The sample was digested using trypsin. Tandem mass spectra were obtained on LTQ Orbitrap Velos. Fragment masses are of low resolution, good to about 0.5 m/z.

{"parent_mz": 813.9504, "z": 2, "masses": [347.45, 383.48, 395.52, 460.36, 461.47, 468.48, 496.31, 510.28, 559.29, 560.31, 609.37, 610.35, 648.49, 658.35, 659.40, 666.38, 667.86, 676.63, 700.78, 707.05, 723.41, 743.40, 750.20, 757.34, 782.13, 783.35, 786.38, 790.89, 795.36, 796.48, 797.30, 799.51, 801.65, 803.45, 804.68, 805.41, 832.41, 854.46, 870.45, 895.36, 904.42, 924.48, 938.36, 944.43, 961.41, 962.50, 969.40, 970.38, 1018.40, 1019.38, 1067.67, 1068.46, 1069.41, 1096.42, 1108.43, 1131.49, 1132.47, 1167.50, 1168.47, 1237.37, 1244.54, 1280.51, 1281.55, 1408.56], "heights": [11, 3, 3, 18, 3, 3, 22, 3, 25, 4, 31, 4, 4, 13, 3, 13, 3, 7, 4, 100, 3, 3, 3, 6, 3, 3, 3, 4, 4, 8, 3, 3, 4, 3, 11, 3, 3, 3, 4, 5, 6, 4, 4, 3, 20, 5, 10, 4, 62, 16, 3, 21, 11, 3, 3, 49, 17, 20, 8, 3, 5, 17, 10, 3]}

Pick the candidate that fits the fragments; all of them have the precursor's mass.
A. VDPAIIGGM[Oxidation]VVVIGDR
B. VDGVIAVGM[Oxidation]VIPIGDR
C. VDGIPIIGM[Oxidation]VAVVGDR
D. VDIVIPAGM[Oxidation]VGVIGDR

Answer: A
The number of matched b and y ions is 21 for A, 5 for B, 4 for C and 7 for D.

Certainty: high, 99%
Marked peaks: y4 at 460.36 | y5 at 559.29 | y6 at 658.35 | y7 at 757.34 | y8 at 904.42 | y9 at 961.41 | y10 at 1018.40 | y11 at 1131.49 | y12 at 1244.54 | y14++ at 707.05 | b5 at 496.31 | b6 at 609.37 | b7 at 666.38 | b8 at 723.41 | b9 at 870.45 | b10 at 969.40 | b11 at 1068.46 | b12 at 1167.50 | b13 at 1280.51 | y9-NH3 at 944.43 | precursor-H2O++ at 804.68 | y4 isotope at 461.47 | y5 isotope at 560.31 | b6 isotope at 610.35 | y6 isotope at 659.40 | y9 isotope at 962.50 | b10 isotope at 970.38 | y10 isotope at 1019.38 | b11 isotope at 1069.41 | y11 isotope at 1132.47 | b12 isotope at 1168.47 | b13 isotope at 1281.55